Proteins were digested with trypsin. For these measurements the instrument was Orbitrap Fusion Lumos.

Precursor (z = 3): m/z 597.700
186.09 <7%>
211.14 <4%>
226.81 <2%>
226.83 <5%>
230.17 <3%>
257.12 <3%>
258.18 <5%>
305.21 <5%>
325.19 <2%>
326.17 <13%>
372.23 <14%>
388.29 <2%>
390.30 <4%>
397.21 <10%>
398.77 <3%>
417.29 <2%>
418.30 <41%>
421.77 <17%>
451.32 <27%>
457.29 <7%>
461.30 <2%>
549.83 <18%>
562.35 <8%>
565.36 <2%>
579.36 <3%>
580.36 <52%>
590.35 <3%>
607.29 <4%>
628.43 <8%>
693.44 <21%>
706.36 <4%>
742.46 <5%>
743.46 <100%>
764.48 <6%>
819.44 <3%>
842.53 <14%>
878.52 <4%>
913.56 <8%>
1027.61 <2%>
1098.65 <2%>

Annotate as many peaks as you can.
451.32 is y1+ +K[+304.2071], 580.36 is y2+ +E, 693.44 is y3+ +I, 764.48 is y4+ +A, 878.52 is y5+ +N, 418.30 is b1+ +[+304.2071]-L, 628.43 is b3+ +PL, 743.46 is b4+ +D, 842.53 is b5+ +V, 913.56 is b6+ +A, 1027.61 is b7+ +N, 1098.65 is b8+ +A, 562.35 is y2-H2O+, 390.30 is a1+, 186.09 is internal AN, 211.14 is internal PL, 257.12 is internal ANA, 326.17 is internal PLD, 305.21 is whole tag

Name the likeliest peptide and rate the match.
[+304.2071]-LPLDVANAIEK[+304.2071]
Assignment confidence: near certain
Lower-ranked matches: none

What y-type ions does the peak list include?
y1, y2, y3, y4 and y5.